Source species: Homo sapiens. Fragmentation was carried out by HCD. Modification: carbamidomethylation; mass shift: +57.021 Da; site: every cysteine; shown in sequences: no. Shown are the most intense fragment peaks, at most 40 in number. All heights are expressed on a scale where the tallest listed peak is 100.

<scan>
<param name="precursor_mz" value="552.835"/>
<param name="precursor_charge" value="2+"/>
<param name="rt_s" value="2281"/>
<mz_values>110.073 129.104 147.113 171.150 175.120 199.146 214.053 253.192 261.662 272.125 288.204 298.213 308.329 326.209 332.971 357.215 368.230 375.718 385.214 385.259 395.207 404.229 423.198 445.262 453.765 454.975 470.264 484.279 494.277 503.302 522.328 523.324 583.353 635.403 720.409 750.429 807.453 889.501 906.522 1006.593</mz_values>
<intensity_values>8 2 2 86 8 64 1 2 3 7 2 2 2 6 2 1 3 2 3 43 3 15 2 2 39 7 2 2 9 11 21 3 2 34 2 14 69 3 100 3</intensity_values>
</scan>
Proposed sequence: VVVGDLHPLR
Certainty: near certain, 99%
Modified residues: none | Explained intensity: 88% | Bond coverage: 9 of 9 | From protein: Ribosome biogenesis protein SLX9 homolog (SLX9, Q9NSI2) | Species: Homo sapiens | Neutral mass: 1103.655 Da
Annotation:
175.120: y1
288.204: y2
385.259: y3
635.403: y5
750.429: y6
375.718: y6++
807.453: y7
404.229: y7++
906.522: y8
453.765: y8++
503.302: y9++
199.146: b2
298.213: b3
470.264: b5
583.353: b6
720.409: b7
368.230: y3-NH3
889.501: y8-NH3
171.150: a2
272.125: int. VGD
385.214: int. VGDL
423.198: int. GDLH
110.073: H immonium